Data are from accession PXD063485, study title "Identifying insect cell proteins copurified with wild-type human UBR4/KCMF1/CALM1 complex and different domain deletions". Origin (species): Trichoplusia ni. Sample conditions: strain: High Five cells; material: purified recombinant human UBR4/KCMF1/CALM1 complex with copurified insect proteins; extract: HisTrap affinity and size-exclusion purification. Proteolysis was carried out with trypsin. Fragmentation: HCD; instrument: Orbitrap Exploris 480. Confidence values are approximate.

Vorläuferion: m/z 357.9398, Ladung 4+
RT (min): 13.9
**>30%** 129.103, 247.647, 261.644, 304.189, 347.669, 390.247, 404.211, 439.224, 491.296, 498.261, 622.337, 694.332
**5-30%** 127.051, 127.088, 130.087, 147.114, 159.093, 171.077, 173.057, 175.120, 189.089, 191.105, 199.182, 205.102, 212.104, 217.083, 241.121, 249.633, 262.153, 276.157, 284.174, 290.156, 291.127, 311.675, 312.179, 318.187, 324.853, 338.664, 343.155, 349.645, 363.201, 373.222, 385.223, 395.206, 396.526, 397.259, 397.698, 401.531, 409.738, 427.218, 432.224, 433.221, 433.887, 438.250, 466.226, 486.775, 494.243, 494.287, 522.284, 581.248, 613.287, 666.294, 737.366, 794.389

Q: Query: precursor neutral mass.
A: 1427.730 Da, which is the difference m/z − 1.00728 multiplied by 4.

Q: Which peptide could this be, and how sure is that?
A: IIRDHGDMTSRK
Confidence: confident, 99%

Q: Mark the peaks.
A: 129.10 (y1-H2O) | 130.09 (y1-NH3) | 147.11 (y1) | 199.18 (a2) | 311.68 (y5^2) | 318.19 (b5^2) | 373.22 (y3-NH3) | 385.22 (internal-IRD) | 390.25 (y3) | 395.21 (b7-H2O^2) | 397.70 (y7^2) | 401.53 (y10^3) | 404.21 (b7^2) | 439.22 (y11^3) | 466.23 (y8^2) | 491.30 (y4) | 522.28 (internal-IRDH) | 622.34 (y5) | 737.37 (y6) | 794.39 (y7)

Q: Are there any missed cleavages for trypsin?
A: Missed cleavage count: 2; located after R3 and R11.